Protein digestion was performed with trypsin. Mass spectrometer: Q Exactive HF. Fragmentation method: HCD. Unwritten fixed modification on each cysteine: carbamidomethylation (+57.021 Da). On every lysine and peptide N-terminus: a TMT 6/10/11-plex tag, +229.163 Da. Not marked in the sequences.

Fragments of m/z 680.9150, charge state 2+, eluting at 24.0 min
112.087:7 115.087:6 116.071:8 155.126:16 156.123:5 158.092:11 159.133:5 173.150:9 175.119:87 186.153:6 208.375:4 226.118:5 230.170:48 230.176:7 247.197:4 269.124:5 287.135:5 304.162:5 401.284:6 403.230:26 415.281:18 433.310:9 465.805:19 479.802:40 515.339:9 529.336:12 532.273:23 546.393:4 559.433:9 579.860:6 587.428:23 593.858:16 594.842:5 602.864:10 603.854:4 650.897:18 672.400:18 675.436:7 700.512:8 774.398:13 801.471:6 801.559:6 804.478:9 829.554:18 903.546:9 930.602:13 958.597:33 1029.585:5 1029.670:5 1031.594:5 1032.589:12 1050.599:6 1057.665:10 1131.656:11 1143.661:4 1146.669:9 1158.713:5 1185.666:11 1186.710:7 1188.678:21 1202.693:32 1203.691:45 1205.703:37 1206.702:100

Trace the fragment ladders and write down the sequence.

Precursor record: m/z 680.9150 | charge 2+ | neutral mass 1359.815 Da.

y series | from C-terminus | start H2O + H+ (19.018):
y1 175.119: +156.101 = R
y2 304.162: +129.043 = E
y3 403.230: +99.068 = V
y4 532.273: +129.043 = E
y6 774.398: +242.125 = possibly E + L/I (order not shown)
Mass difference, last y ion to MH+: 586.42 = K(+229.16) with the terminal +229.16

The b series is read from the N-terminus and starts from a proton (1.007):
b1 587.428: +586.421 = K(+229.16) with the terminal +229.16
b2 700.512: +113.084 = L/I
b3 829.554: +129.042 = E
b4 958.597: +129.043 = E
b5 1057.665: +99.068 = V
b6 1186.710: +129.045 = E
What is left from the last b ion to MH+ less water: 156.10 = R

So the match is KLEEVER, and its mass works out to 1359.813 Da. The steps do not tell L from I, so the letters chosen there are not shown by the ladders.

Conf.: confident
Peak identities:
- 112.087: immonium R-NH3
- 158.092: y1-NH3+
- 175.119: y1+
- 230.170: intact tag
- 287.135: y2-NH3+
- 304.162: y2+
- 403.230: y3+
- 479.802: b4++
- 529.336: b5++
- 532.273: y4+
- 559.433: a1+
- 587.428: b1+
- 593.858: b6++
- 672.400: parent-NH3++
- 700.512: b2+
- 774.398: y6+
- 801.559: a3+
- 829.554: b3+
- 930.602: a4+
- 958.597: b4+
- 1029.670: a5+
- 1057.665: b5+
- 1158.713: a6+
- 1186.710: b6+